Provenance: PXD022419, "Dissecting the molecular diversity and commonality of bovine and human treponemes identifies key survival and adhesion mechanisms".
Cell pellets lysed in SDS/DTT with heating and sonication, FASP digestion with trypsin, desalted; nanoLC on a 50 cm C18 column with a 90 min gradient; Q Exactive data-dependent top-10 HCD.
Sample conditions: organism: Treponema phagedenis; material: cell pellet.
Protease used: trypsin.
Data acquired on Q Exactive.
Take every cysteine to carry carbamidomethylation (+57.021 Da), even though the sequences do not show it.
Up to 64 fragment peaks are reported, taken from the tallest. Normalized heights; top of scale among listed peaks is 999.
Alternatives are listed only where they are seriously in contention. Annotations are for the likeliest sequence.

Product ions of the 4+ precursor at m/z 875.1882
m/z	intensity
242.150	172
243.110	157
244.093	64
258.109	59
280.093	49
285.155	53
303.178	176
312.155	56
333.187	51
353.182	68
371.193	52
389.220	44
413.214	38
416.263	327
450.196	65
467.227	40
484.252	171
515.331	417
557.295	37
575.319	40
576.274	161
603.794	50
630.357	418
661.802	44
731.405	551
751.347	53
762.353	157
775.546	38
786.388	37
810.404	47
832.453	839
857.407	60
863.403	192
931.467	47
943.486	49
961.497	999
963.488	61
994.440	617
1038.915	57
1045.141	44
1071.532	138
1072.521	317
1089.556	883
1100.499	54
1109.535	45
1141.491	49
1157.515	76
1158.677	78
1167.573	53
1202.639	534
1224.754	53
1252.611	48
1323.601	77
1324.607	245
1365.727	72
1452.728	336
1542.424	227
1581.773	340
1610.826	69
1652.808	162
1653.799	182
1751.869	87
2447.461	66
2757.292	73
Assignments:
303.178: y2 +QR
515.331: y4 +IV
630.357: y5 +D
731.405: y6 +T
832.453: y7 +T
961.497: y8 +E
1089.556: y9 +Q
1202.639: y10 +L
1652.808: y14
1071.532: y18++
285.155: b3 +GLN
413.214: b4 +Q
484.252: b5 +A
857.407: b9
943.486: y8-H2O
1072.521: y9-NH3
467.227: b5-NH3
242.150: IQ internal
243.110: NQ internal
258.109: QE internal
353.182: LQE-H2O internal
371.193: LQE internal
389.220: FIQ internal
1653.799: y14 13C
Sequence: GLNQASTNAQNGISFIQTTEGYLQETTDIVQR
Probability: 95%
Modified residues: none
Calculated monoisotopic mass: 3496.7070 Da
Mass error: +4.8 ppm
Cleavages seen: 14 of 31
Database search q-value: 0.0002
Observed mass: 3496.724 Da